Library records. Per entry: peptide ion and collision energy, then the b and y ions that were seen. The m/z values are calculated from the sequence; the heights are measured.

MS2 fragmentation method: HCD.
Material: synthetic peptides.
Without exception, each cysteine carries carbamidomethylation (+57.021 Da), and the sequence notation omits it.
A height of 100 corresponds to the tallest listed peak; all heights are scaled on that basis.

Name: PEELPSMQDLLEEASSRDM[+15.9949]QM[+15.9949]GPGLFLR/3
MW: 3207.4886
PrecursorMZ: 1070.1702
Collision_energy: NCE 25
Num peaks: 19
175.119 6 y(1)
227.103 45 b(2)
288.203 3 y(2)
356.145 100 b(3)
469.229 91 b(4)
566.282 6 b(5)
759.451 2 y(7)
784.355 2 b(7)
849.409 2 y(15) 2+
913.930 3 y(16) 2+
1014.465 3 b(18) 2+
1034.993 3 y(18) 2+
1091.535 5 y(19) 2+
1149.049 4 y(20) 2+
1181.581 10 y(10)
1213.078 4 y(21) 2+
1278.598 3 y(22) 2+
1322.114 3 y(23) 2+
1370.641 37 y(24) 2+

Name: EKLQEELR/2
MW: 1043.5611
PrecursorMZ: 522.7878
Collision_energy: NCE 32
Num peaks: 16
175.119 18 y(1)
258.145 11 b(2)
288.203 38 y(2)
337.677 1 y(5) 2+
371.229 23 b(3)
394.219 3 y(6) 2+
417.246 20 y(3)
458.267 33 y(7) 2+
499.287 2 b(4)
546.288 47 y(4)
628.330 1 b(5)
674.347 67 y(5)
757.373 1 b(6)
787.431 100 y(6)
870.457 1 b(7)
915.526 1 y(7)

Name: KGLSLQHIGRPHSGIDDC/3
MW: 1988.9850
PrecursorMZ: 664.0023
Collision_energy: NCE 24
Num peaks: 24
179.048 79 y(1)
250.166 4 b(5) 2+
294.075 35 y(2)
299.208 5 b(3)
382.724 10 b(7) 2+
409.102 13 y(3)
439.266 12 b(8) 2+
545.828 18 b(10) 2+
613.783 13 y(11) 2+
662.883 30 b(12) 2+
666.240 14 y(6)
682.312 7 y(12) 2+
706.399 13 b(13) 2+
734.910 7 b(14) 2+
764.441 12 b(7)
791.452 50 b(15) 2+
802.884 5 y(14) 2+
846.400 19 y(15) 2+
848.966 65 b(16) 2+
900.352 5 y(8)
902.942 11 y(16) 2+
906.479 100 b(17) 2+
931.452 81 y(17) 2+
1113.474 16 y(10)

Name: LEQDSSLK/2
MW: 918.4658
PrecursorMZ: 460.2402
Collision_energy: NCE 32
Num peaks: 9
147.113 29 y(1)
243.134 32 b(2)
260.197 12 y(2)
347.229 12 y(3)
371.193 3 b(3)
434.261 34 y(4)
549.288 28 y(5)
677.346 100 y(6)
806.389 70 y(7)

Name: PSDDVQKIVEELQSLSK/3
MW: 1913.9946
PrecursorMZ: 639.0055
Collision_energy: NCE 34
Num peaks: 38
147.113 21 y(1)
185.092 34 b(2)
234.145 58 y(2)
300.119 23 b(3)
338.205 2 y(6) 2+
347.229 17 y(3)
385.688 6 b(7) 2+
415.146 80 b(4)
434.261 53 y(4)
442.230 35 b(8) 2+
491.764 10 b(9) 2+
514.214 52 b(5)
556.285 3 b(10) 2+
562.320 30 y(5)
620.806 9 b(11) 2+
637.372 13 y(11) 2+
642.273 62 b(6)
675.404 40 y(6)
677.348 4 b(12) 2+
701.401 5 y(12) 2+
741.378 5 b(13) 2+
750.935 7 y(13) 2+
770.368 41 b(7)
784.894 1 b(14) 2+
804.446 46 y(7)
808.449 10 y(14) 2+
865.962 17 y(15) 2+
883.452 13 b(8)
909.478 51 y(16) 2+
933.489 88 y(8)
982.520 5 b(9)
1032.557 100 y(9)
1111.563 2 b(10)
1145.641 39 y(10)
1240.606 4 b(11)
1273.736 14 y(11)
1353.690 2 b(12)
1401.795 4 y(12)

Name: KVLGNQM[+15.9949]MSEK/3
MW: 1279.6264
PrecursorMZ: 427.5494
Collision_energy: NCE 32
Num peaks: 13
147.113 76 y(1)
228.171 13 b(2)
256.663 11 b(5) 2+
276.155 24 y(2)
320.692 6 b(6) 2+
341.255 31 b(3)
363.187 96 y(3)
394.210 5 b(7) 2+
398.276 19 b(4)
494.228 100 y(4)
512.319 22 b(5)
640.378 22 b(6)
641.263 38 y(5)

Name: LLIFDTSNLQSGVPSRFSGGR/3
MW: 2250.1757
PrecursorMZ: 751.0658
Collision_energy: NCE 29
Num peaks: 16
175.119 1 y(1)
227.175 48 b(2)
340.259 10 b(3)
432.228 6 y(8) 2+
510.273 1 y(10) 2+
553.789 5 y(11) 2+
617.818 7 y(12) 2+
674.360 6 y(13) 2+
731.381 9 y(14) 2+
774.898 16 y(15) 2+
825.421 38 y(16) 2+
863.448 1 y(8)
882.935 54 y(17) 2+
956.469 100 y(18) 2+
1013.011 50 y(19) 2+
1069.553 3 y(20) 2+

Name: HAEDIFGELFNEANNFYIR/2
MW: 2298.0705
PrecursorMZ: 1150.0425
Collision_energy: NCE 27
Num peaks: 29
175.119 35 y(1)
209.103 100 b(2)
288.203 13 y(2)
338.146 21 b(3)
451.266 22 y(3)
453.173 77 b(4)
566.257 92 b(5)
598.335 14 y(4)
712.378 12 y(5)
713.325 77 b(6)
770.347 18 b(7)
826.421 25 y(6)
867.418 3 y(14) 2+
897.458 39 y(7)
899.389 54 b(8)
1012.473 50 b(9)
1026.500 24 y(8)
1140.543 57 y(9)
1159.542 37 b(10)
1273.585 11 b(11)
1287.612 59 y(10)
1400.696 48 y(11)
1473.664 8 b(13)
1529.738 16 y(12)
1586.760 70 y(13)
1701.750 5 b(15)
1733.828 60 y(14)
1846.912 18 y(15)
1961.939 14 y(16)

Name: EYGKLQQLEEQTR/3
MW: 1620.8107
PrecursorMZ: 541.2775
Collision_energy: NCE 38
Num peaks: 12
175.119 21 y(1)
276.167 14 y(2)
404.225 29 y(3)
516.259 3 y(8) 2+
533.268 70 y(4)
591.314 3 b(5)
662.310 100 y(5)
665.360 7 y(11) 2+
775.394 50 y(6)
903.453 18 y(7)
1031.512 11 y(8)
1144.596 10 y(9)